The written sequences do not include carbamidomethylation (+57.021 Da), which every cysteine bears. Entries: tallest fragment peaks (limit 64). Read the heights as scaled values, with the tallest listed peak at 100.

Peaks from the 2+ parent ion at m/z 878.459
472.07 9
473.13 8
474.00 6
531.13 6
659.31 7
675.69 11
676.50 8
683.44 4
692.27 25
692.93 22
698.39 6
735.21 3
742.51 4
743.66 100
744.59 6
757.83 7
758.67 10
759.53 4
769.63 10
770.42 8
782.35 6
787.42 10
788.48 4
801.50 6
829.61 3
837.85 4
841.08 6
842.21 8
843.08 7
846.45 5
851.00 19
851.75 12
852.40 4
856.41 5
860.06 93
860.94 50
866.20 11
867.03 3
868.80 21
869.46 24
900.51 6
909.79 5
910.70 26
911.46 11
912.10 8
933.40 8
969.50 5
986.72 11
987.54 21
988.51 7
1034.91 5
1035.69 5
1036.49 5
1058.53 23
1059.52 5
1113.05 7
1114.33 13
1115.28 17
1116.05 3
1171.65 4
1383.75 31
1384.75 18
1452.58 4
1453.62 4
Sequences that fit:
#1 LGAMPDIASLQQQVER | very strong, 99%
Chemical formula: C74H126N22O25S
Protein match: Uncharacterized protein (CHLRE_17g720450v5, A0A2K3CQA7)
Observed mass: 1754.903 Da
Matched peaks: 659.31 y5 | 692.27 y12 2+ | 698.39 b7 | 787.42 y6 | 788.48 y6 isotope | 856.41 b9 | 869.46 p-H2O 2+ | 900.51 y7 | 987.54 y8 | 988.51 y8 isotope | 1058.53 y9 | 1059.52 y9 isotope | 1171.65 y10 | 1383.75 y12 | 1384.75 y12 isotope

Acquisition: Sample species: Chlamydomonas reinhardtii. Recorded for this sample: run type: fraction series; strain: UTEX 2337 (cell wall-less); material: whole cells; extract: nuclear extract (CelLytic PN kit); method: size exclusion fractionation (BioSep-SEC-s4000), Orbitrap Fusion; fraction: 14. Enzymatic digestion was performed using trypsin. Low-resolution MS/MS; allow 0.5 m/z on fragment masses.